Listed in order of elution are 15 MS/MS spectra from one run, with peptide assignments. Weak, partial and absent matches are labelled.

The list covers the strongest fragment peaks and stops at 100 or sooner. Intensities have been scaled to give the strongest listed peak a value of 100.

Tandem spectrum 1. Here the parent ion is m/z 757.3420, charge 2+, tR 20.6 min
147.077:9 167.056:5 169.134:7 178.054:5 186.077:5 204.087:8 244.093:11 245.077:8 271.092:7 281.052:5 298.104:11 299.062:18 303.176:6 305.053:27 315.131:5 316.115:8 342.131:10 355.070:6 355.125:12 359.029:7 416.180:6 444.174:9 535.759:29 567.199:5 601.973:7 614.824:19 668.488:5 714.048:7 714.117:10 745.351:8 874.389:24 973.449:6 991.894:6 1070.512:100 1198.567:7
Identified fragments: int DAG at 244.093; b_2 at 245.077; b_3-H2O at 298.104; int DAGA at 315.131; b_3 at 316.115; b_4-H2O at 355.125; a_5 at 416.180; b_5 at 444.174; y_10²⁺ at 535.759; y_7 at 745.351; y_8 at 874.389; y_9 at 973.449; y_10 at 1070.512; y_12 at 1198.567
Candidates, best first:
1) EDAGAPVED(-h2o)SQGQTK - less likely, 20%
2) EDAGAPVEDS(-h2o)QGQTK - less likely, 10%
3) EDAGAPVEDSQGQT(-h2o)K - less likely, 5%

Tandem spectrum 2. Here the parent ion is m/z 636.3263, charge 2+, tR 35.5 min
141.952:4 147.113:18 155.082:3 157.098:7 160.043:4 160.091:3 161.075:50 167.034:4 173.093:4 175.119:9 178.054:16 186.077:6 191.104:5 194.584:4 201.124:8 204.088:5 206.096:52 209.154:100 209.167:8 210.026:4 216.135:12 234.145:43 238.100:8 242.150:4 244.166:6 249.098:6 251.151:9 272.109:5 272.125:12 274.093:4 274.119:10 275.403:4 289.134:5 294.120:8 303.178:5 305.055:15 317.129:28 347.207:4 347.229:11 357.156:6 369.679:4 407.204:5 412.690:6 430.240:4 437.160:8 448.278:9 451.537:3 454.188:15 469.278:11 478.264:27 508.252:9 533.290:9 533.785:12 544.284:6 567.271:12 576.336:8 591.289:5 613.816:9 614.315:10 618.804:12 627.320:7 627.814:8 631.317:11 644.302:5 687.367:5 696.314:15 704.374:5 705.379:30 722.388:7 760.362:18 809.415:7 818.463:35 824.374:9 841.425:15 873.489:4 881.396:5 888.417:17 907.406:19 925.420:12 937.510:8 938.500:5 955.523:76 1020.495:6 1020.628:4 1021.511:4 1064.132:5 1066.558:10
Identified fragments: y_1 at 147.113; a_1 at 161.075; int LS at 201.124; y_2-H2O at 216.135; y_2 at 234.145; int HL at 251.151; a_2 at 289.134; b_2 at 317.129; y_3 at 347.229; b_6²⁺ at 412.690; b_3-NH3 at 437.160; y_4 at 448.278; b_3 at 454.188; y_8²⁺ at 478.264; int QHLE at 508.252; y_9-H2O²⁺ at 533.290; y_9-NH3²⁺ at 533.785; b_4 at 567.271; y_5 at 576.336; prec-H2O²⁺ at 627.320; prec-NH3²⁺ at 627.814; y_6-H2O at 687.367; b_5 at 696.314; y_6 at 705.379; y_7 at 818.463; b_6 at 824.374; b_7-H2O at 907.406; b_7 at 925.420; y_8-H2O at 937.510; y_8-NH3 at 938.500; y_8 at 955.523; b_8-H2O at 1020.495; y_9-NH3 at 1066.558
Candidates, best first:
1) (cam)-MQHLEQTLSK - more likely than not, 70%

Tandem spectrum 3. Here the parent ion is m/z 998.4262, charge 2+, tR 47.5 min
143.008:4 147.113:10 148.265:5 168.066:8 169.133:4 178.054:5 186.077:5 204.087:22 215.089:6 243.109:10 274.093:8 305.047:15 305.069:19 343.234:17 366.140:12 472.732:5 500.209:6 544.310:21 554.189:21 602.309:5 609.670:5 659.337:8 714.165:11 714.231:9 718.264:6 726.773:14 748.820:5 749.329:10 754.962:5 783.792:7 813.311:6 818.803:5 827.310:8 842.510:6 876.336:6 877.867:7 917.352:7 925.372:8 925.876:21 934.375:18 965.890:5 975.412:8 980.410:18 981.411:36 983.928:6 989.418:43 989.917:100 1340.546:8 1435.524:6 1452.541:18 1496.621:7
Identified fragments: y_1 at 147.113; b_2 at 243.109; y_3 at 343.234; b_4 at 500.209; y_5 at 544.310; y_6 at 659.337; y_14²⁺ at 748.820; prec-H2O²⁺ at 989.418; prec-NH3²⁺ at 989.917; y_12 at 1340.546; b_13-NH3 at 1435.524; b_13 at 1452.541; y_14 at 1496.621
Candidates, best first:
1) NQQEGVC(cam)PEGSIDNSPVK plus a calcium ion in place of two protons (+37.947 Da), site not determined - about even, 40%

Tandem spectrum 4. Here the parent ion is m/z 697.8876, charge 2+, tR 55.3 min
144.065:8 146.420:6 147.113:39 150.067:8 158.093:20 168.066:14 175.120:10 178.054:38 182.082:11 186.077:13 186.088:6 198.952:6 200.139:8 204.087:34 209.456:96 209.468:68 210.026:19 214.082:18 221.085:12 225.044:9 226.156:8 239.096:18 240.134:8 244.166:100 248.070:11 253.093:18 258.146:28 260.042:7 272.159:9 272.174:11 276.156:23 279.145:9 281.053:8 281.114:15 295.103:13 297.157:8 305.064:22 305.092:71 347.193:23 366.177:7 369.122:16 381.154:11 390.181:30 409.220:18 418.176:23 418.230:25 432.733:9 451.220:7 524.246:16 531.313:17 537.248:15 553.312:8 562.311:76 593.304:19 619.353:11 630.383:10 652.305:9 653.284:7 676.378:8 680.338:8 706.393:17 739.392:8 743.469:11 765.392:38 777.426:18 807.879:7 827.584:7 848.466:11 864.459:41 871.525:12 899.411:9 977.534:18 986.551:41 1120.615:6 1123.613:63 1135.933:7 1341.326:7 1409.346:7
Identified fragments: y_1 at 147.113; a_2 at 244.166; int HD at 253.093; y_2-H2O at 258.146; b_2 at 272.159; y_2 at 276.156; y_3 at 347.193; int LHD at 366.177; int HDQ at 381.154; b_3 at 409.220; y_4 at 418.230; b_7²⁺ at 432.733; b_4 at 524.246; y_5 at 531.313; y_10²⁺ at 562.311; y_6 at 630.383; b_5 at 652.305; y_7 at 743.469; b_6 at 765.392; b_7 at 864.459; y_8 at 871.525; b_8 at 977.534; y_9 at 986.551; y_10 at 1123.613
Candidates, best first:
1) (cam)-TLHDQLVLAAEK - about even, 60%

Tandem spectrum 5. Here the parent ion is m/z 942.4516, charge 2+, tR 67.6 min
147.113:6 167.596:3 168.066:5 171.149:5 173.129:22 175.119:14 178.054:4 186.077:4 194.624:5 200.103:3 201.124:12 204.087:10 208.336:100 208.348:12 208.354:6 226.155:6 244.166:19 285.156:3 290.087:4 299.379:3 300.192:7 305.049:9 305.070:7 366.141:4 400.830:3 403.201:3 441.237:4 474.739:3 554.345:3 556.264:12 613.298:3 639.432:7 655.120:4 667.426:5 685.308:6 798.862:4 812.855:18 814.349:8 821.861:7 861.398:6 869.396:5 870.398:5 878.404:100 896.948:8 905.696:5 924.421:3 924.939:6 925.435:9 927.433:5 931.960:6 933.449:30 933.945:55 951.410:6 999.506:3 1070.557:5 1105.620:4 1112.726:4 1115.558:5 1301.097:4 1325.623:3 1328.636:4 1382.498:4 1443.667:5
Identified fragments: y_1 at 147.113; int SVL at 300.192; b_3 at 441.237; b_4 at 556.264; b_5 at 685.308; b_13²⁺ at 812.855; b_6 at 814.349; b_14²⁺ at 869.396; b_7 at 927.433; prec-H2O²⁺ at 933.449; prec-NH3²⁺ at 933.945; y_9 at 1070.557; y_11 at 1328.636; y_12 at 1443.667
Candidates, best first:
1) HFRDEELSC(cam)SVLELK plus a sodium ion in place of a proton (+21.982 Da), site not determined - highly likely, 90%

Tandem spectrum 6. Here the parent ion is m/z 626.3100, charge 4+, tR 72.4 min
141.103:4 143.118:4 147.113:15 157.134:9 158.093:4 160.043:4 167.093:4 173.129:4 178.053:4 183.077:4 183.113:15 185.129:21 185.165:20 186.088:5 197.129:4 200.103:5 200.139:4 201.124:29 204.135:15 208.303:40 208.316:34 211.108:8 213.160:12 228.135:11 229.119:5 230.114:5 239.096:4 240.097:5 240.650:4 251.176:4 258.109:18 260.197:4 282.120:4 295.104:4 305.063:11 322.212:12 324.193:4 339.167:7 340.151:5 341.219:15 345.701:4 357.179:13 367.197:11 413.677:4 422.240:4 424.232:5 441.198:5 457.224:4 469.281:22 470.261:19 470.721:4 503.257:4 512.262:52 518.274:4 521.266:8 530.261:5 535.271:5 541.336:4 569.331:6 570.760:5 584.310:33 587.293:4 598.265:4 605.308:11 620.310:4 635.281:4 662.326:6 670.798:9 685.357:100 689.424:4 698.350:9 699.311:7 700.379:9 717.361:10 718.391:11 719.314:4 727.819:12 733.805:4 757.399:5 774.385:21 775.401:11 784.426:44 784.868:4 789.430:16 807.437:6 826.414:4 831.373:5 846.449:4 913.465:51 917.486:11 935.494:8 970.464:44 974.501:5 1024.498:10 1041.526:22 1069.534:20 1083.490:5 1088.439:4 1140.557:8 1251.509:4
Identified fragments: none
Candidates, best first: not identified

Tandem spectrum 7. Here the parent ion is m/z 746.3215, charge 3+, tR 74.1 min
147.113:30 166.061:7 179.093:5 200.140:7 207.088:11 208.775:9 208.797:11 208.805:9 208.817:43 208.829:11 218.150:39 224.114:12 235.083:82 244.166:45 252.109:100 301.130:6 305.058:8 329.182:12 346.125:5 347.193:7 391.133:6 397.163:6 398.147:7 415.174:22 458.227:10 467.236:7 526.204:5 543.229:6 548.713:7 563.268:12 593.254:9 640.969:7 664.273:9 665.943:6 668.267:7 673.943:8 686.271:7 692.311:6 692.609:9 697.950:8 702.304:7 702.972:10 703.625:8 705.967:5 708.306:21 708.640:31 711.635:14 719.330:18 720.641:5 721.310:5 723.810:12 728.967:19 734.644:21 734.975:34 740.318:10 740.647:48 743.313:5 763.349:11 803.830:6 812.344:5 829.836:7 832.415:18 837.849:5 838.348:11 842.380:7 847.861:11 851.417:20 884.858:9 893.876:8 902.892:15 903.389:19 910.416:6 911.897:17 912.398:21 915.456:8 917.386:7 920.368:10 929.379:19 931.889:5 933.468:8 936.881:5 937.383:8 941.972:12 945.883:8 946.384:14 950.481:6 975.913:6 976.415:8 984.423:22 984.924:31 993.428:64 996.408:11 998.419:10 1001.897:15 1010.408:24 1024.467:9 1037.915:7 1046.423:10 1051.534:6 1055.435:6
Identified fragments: y_1 at 147.113; y_2-H2O at 200.140; y_2 at 218.150; a_2 at 224.114; b_2-NH3 at 235.083; b_2 at 252.109; int HY at 301.130; y_3-H2O at 329.182; int ESE at 346.125; y_3 at 347.193; b_6²⁺ at 391.133; b_3-H2O at 397.163; b_3-NH3 at 398.147; b_3 at 415.174; y_4-H2O at 458.227; b_4-NH3 at 526.204; b_4 at 543.229; b_9-H2O²⁺ at 548.713; y_5 at 563.268; b_11²⁺ at 664.273; y_6 at 692.311; y_18³⁺ at 708.306; y_18³⁺ M+1 at 708.640; prec-H2O³⁺ at 740.318; prec-NH3³⁺ at 740.647; y_7 at 763.349; y_14-NH3²⁺ at 803.830; y_14²⁺ at 812.344; b_14²⁺ at 837.849; y_15²⁺ at 847.861; y_16-H2O²⁺ at 902.892; y_16-NH3²⁺ at 903.389; y_8 at 910.416; y_16²⁺ at 911.897; y_16²⁺ M+1 at 912.398; b_16-H2O²⁺ at 936.881; b_16-H2O²⁺ M+1 at 937.383; b_16²⁺ at 945.883; b_16²⁺ M+1 at 946.384; y_17-H2O²⁺ at 984.423; y_17-H2O²⁺ M+1 at 984.924; y_17²⁺ at 993.428; b_17-NH3²⁺ at 1001.897; b_17²⁺ at 1010.408; y_9 at 1024.467
Candidates, best first:
1) NHYQAEVFSVNFAESEEAK with a calcium ion in place of two protons (+37.947 Da) (unlocalised) - highly likely, 90%

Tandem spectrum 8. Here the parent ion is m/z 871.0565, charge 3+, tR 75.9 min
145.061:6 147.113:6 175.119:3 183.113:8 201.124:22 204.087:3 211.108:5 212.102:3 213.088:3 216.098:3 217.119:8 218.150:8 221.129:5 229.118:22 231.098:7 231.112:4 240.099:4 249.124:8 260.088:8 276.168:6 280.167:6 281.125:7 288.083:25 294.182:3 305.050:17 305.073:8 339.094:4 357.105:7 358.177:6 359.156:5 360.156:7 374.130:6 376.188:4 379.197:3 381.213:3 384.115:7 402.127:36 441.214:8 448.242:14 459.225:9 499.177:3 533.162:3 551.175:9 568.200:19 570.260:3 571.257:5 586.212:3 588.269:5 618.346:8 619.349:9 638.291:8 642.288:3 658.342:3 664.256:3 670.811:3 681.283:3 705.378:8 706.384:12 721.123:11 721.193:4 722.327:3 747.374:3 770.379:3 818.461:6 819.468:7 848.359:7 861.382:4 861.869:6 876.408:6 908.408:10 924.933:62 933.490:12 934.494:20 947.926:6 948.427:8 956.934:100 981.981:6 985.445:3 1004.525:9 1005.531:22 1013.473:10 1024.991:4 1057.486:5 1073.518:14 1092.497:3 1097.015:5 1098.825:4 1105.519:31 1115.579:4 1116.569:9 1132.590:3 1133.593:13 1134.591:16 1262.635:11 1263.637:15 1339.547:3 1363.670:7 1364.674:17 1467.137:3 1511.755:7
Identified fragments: a_1 at 145.061; y_1 at 147.113; a_2 at 260.088; b_2 at 288.083; y_2 at 294.182; a_3 at 374.130; y_3 at 381.213; b_3-H2O at 384.115; b_3 at 402.127; b_4 at 499.177; b_5-H2O at 568.200; b_5 at 586.212; y_5 at 642.288; b_6-H2O at 681.283; y_15-CH4SO²⁺ at 876.408; y_15²⁺ at 908.408; y_16-CH4SO²⁺ at 924.933; y_16-H2O²⁺ at 947.926; y_16-NH3²⁺ at 948.427; y_16²⁺ at 956.934; b_17²⁺ at 985.445; y_17²⁺ at 1013.473; y_19-CH4SO²⁺ at 1073.518; y_19-NH3²⁺ at 1097.015; y_19²⁺ at 1105.519
Candidates, best first:
1) (cam)-DDNPSLPPFERPEAEAM(ox)C(cam)TSFK - about even, 60%
2) DD(cam)NPSLPPFERPEAEAM(ox)C(cam)TSFK - less likely, 5%
3) D(cam)DNPSLPPFERPEAEAM(ox)C(cam)TSFK - less likely, 5%

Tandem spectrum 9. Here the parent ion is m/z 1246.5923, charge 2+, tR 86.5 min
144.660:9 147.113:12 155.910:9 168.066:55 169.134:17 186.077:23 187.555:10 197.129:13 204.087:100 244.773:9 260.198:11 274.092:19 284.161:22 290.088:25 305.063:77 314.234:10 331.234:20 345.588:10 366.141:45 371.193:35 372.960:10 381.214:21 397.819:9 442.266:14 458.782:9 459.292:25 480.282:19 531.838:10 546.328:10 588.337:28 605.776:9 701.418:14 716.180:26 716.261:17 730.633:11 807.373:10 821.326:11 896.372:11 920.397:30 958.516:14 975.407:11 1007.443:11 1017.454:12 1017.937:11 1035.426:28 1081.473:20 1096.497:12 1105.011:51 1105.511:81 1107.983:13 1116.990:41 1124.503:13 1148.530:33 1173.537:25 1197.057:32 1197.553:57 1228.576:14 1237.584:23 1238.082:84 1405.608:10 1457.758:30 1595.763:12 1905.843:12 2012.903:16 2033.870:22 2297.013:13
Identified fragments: y_1 at 147.113; a_2 at 169.134; b_2 at 197.129; y_2 at 260.198; b_3 at 284.161; y_3 at 331.234; int LQE at 371.193; b_4 at 381.214; y_4-NH3 at 442.266; y_4 at 459.292; b_5 at 480.282; y_5 at 588.337; y_6 at 701.418; b_9 at 920.397; y_8 at 958.516; b_10 at 1035.426; y_19-NH3²⁺ at 1096.497; y_19²⁺ at 1105.011; y_19²⁺ M+1 at 1105.511; y_21²⁺ at 1197.057; y_21²⁺ M+1 at 1197.553; prec-H2O²⁺ at 1237.584; prec-NH3²⁺ at 1238.082; b_13 at 1405.608; y_12 at 1457.758; y_17 at 2012.903; b_18 at 2033.870
Candidates, best first:
1) VPSPVSSEDDLQEEEQLEQAIK with a sodium ion in place of a proton (+21.982 Da) (unlocalised) - highly likely, 90%

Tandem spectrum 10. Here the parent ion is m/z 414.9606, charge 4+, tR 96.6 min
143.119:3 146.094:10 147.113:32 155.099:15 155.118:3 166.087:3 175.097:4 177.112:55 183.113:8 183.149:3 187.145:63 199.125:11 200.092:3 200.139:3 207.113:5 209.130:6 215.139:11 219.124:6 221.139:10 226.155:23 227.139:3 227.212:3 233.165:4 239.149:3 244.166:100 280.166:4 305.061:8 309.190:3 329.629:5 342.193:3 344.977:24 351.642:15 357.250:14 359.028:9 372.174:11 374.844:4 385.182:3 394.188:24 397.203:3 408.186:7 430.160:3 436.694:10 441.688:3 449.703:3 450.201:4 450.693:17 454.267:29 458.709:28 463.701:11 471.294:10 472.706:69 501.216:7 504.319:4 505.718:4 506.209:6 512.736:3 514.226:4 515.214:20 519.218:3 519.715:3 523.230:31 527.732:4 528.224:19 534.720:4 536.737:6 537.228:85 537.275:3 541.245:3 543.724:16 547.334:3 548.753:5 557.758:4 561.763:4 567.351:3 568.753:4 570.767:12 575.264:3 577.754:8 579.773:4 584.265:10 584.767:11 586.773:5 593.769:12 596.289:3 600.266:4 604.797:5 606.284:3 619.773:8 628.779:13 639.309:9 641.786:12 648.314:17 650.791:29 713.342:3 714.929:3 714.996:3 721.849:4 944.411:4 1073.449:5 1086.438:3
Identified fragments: y_1 at 147.113; a_2 at 187.145; b_2 at 215.139; y_2-H2O at 226.155; y_2-NH3 at 227.139; y_2 at 244.166; y_3 at 357.250; int FSSQ at 450.201; y_4-NH3 at 454.267; y_4 at 471.294; y_5-NH3 at 567.351; y_10-NH3²⁺ at 596.289; y_10²⁺ at 604.797; y_11-H2O²⁺ at 639.309; y_11²⁺ at 648.314; y_12²⁺ at 721.849; b_8 at 944.411; b_9 at 1073.449
Candidates, best first:
1) TLFSSQIEELNLPK and a calcium ion in place of two protons (+37.947 Da), position not fixed by the fragments - highly likely, 90%

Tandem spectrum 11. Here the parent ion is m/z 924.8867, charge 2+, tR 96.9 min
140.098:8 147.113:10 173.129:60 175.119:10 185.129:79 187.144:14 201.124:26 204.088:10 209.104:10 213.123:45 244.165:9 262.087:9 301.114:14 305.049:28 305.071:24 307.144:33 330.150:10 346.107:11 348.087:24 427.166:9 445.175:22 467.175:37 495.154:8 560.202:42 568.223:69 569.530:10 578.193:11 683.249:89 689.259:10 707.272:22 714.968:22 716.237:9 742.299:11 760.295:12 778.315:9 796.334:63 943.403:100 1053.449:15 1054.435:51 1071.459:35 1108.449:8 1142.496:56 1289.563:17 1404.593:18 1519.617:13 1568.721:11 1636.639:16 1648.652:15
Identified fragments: y_1 at 147.113; a_2 at 173.129; b_2 at 201.124; int TC(cam) at 262.087; y_2 at 307.144; b_3-H2O at 330.150; b_4-H2O at 427.166; b_4 at 445.175; y_3 at 467.175; b_5 at 560.202; y_4 at 568.223; y_5 at 683.249; b_6-H2O at 689.259; b_6 at 707.272; y_12-H2O²⁺ at 742.299; b_7-H2O at 760.295; b_7 at 778.315; y_6 at 796.334; y_7 at 943.403; y_8-NH3 at 1054.435; y_8 at 1071.459; y_9 at 1142.496; y_10 at 1289.563; y_11 at 1404.593; y_13 at 1648.652
Candidates, best first:
1) TVM(ox)D(-h2o)DFAQFLDTC(cam)C(cam)K - more likely than not, 80%
2) T(-h2o)VM(ox)DDFAQFLDTC(cam)C(cam)K - less likely, 10%

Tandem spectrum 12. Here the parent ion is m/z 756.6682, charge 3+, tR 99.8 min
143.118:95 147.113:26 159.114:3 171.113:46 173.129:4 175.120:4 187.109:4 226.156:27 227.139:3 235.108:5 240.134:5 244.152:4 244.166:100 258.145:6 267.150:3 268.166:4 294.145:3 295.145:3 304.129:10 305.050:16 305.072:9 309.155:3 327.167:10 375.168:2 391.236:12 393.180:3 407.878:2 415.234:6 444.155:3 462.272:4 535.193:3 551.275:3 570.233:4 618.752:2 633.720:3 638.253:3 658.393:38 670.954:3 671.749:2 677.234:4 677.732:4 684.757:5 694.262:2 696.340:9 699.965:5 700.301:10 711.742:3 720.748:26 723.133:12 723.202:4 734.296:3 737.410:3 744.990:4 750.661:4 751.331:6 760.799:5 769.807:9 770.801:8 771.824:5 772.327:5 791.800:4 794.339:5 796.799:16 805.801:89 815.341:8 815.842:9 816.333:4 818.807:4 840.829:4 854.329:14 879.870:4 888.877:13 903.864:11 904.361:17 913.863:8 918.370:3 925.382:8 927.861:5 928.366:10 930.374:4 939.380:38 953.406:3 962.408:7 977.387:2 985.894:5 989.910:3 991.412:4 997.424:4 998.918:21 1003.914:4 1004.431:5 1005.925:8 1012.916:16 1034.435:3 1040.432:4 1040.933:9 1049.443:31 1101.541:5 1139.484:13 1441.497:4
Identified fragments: a_2 at 143.118; y_1 at 147.113; int VS-CO at 159.114; b_2 at 171.113; int VS at 187.109; y_2-H2O at 226.156; y_2-NH3 at 227.139; int SF at 235.108; b_3-H2O at 240.134; y_2 at 244.166; b_3 at 258.145; int FF-CO at 267.150; int PVA at 268.166; int FF at 295.145; b_4-H2O at 327.167; y_3 at 391.236; int PVAF at 415.234; y_4 at 462.272; y_6 at 658.393; y_18³⁺ at 670.954; y_19³⁺ at 699.965; y_19³⁺ M+1 at 700.301; prec-H2O³⁺ at 750.661; y_14²⁺ at 771.824; y_14²⁺ M+1 at 772.327; y_7-NH3 at 794.339; y_15²⁺ at 815.341; y_15²⁺ M+1 at 815.842; y_16-H2O²⁺ at 879.870; y_16²⁺ at 888.877; y_17-H2O²⁺ at 953.406; y_17²⁺ at 962.408; y_18-NH3²⁺ at 997.424; y_18²⁺ at 1005.925; y_19-H2O²⁺ at 1040.432; y_19-NH3²⁺ at 1040.933; y_19²⁺ at 1049.443; y_10 at 1139.484
Candidates, best first:
1) AVSSFFSGSC(cam)VPC(cam)ADPVAFPK + a potassium ion in place of a proton (+37.956 Da) (site open) - highly likely, 90%

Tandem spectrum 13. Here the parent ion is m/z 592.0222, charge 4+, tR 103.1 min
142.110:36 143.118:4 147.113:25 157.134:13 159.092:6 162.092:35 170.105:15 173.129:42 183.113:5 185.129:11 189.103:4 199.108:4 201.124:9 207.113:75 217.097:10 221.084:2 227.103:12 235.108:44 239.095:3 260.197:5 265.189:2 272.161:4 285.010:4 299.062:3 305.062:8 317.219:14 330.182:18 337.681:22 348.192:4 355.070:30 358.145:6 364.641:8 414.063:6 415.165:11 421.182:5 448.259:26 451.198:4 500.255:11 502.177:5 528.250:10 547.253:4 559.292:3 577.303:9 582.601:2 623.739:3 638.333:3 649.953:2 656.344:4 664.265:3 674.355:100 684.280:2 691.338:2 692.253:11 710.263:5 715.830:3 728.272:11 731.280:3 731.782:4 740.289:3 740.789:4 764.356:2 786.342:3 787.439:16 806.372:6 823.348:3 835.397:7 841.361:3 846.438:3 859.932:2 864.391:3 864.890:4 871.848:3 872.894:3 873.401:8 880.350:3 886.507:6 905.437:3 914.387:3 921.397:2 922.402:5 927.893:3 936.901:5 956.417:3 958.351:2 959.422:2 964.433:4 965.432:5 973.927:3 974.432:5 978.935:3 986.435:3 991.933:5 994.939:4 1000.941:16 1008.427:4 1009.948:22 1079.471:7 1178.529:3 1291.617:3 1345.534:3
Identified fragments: y_1 at 147.113; int IA-CO at 157.134; int SI-CO at 173.129; int SI-H2O at 183.113; int IA at 185.129; int PE-CO at 199.108; int SI at 201.124; a_2 at 207.113; b_2-H2O at 217.097; int PE at 227.103; b_2 at 235.108; y_2 at 260.197; int SIA at 272.161; y_3 at 317.219; b_3-H2O at 330.182; y_6²⁺ at 337.681; b_3 at 348.192; int PEM at 358.145; int PEMG at 415.165; y_4 at 448.259; int PEMGI at 528.250; y_5-H2O at 559.292; y_5 at 577.303; y_6-H2O at 656.344; y_6 at 674.355; b_12-H2O²⁺ at 731.280; b_12-H2O²⁺ M+1 at 731.782; b_12²⁺ at 740.289; b_12²⁺ M+1 at 740.789; y_7 at 787.439; y_14²⁺ at 872.894; y_8 at 886.507; y_15-H2O²⁺ at 921.397; y_16²⁺ at 973.927; y_16²⁺ M+1 at 974.432
Candidates, best first:
1) FSIASDYRLEEDVLPEMGIK plus an iron(III) ion in place of three protons (+52.911 Da), site not determined - highly likely, 90%

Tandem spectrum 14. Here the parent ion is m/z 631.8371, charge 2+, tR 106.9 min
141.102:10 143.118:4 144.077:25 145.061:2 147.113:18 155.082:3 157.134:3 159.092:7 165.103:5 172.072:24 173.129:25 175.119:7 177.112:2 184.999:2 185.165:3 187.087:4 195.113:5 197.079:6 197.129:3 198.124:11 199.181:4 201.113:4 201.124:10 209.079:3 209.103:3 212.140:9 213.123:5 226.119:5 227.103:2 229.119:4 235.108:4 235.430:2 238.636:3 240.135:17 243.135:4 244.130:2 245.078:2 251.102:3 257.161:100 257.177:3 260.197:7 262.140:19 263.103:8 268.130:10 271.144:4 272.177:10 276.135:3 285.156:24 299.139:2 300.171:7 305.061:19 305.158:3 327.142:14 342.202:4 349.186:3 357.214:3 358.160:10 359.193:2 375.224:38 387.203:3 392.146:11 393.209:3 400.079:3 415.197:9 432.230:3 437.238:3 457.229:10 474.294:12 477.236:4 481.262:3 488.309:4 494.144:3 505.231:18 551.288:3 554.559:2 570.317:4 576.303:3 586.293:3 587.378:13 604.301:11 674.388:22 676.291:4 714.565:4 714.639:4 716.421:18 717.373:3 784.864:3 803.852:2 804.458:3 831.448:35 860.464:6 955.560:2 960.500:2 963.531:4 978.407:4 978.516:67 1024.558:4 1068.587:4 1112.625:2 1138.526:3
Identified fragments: a_1 at 144.077; y_1 at 147.113; b_1 at 172.072; int LD-CO at 201.124; int LD at 229.119; int FD-CO at 235.108; int EL at 243.135; y_2-H2O at 244.130; int DE at 245.078; a_2 at 257.161; y_2 at 262.140; int FD at 263.103; b_2-NH3 at 268.130; b_2 at 285.156; int ELV at 342.202; y_3-H2O at 357.214; int DEL at 358.160; y_3 at 375.224; int FDE at 392.146; b_3-NH3 at 415.197; int DELV at 457.229; y_4 at 474.294; int LFDE at 505.231; y_5 at 587.378; b_5 at 676.291; y_6 at 716.421; y_7 at 831.448; y_8-H2O at 960.500; y_8 at 978.516
Candidates, best first:
1) (cam)-NLFDELVLDK - highly likely, 85%
Modifications: carbamidomethylation on the N-terminus
Matched intensity: 58%
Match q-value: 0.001

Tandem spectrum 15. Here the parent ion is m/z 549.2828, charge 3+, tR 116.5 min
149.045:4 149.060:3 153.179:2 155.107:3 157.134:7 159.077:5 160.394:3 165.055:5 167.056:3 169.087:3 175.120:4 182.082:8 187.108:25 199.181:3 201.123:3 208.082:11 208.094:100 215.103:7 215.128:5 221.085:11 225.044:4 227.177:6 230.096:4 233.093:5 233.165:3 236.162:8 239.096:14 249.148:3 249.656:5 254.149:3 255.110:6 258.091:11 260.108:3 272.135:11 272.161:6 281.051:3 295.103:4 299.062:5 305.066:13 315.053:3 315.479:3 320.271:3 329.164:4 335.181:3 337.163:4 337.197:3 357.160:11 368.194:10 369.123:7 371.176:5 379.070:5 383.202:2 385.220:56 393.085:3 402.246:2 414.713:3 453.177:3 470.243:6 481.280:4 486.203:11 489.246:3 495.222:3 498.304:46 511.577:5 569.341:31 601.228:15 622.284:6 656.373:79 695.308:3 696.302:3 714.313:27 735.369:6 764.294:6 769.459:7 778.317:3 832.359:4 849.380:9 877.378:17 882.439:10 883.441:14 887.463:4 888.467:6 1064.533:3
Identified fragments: none
Candidates, best first: no confident match

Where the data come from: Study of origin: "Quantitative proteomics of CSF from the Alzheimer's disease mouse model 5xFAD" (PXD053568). Source organism: Mus musculus. 5 µL CSF digested with LysC/trypsin in ammonium bicarbonate with deoxycholate, reduced and alkylated, STAGE-tip C18 desalting; EASY-nLC 1000, 120 min gradient, Q Exactive HF, DDA and DIA; label-free quantification. The peptides result from digestion with trypsin. Data were collected with HCD fragmentation on Q Exactive HF.